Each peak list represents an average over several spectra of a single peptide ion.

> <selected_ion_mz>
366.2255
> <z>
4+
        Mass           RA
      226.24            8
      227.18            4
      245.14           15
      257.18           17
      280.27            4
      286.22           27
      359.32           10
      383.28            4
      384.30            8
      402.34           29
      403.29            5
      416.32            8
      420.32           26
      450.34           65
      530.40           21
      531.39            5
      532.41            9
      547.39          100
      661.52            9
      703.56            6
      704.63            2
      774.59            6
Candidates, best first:
1. RQIPHGLLPFRK	0.90
Mods: none | Molecular formula: C68H112N22O14
Ions assigned: 547.39 (y4), 450.34 (y3), 286.22 (y2-NH3), 530.40 (y4-NH3), 257.18 (a2), 531.39 (y4-NH3+i)

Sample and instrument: The sample under study is from Zea mays. The fragments were produced by HCD. Expect fragment mass errors of up to 0.5 m/z.